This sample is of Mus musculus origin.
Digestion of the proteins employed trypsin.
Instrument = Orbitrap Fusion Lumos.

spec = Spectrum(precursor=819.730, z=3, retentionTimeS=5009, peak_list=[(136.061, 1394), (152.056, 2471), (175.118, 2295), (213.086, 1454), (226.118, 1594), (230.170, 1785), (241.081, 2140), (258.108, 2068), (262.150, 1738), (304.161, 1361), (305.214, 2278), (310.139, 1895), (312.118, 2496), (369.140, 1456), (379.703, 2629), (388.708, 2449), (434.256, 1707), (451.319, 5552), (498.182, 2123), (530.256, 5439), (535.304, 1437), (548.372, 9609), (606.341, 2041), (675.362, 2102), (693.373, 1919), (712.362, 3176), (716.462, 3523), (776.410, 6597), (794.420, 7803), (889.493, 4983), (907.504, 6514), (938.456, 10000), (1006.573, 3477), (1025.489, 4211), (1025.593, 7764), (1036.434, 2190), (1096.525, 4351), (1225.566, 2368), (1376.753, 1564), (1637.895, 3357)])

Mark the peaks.
175.118 (y1), 304.161 (y2), 530.256 (y4), 1036.434 (y8), 434.256 (b1), 535.304 (b2), 606.341 (b3), 693.373 (b4), 794.420 (b5), 907.504 (b6), 1006.573 (b7), 712.362 (y6-H3PO4), 938.456 (y8-H3PO4), 1025.489 (y9-H3PO4), 1096.525 (y10-H3PO4), 1225.566 (y11-H3PO4), 675.362 (b4-H2O), 776.410 (b5-H2O), 889.493 (b6-H2O), 258.108 (int. QE), 305.214 (intact tag)

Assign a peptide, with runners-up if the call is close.
[TMTpro]-ETASTLVQEASPELS[Phospho]PEER
Chance of being right: 99%

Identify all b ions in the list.
b1, b2, b3, b4, b5, b6 and b7.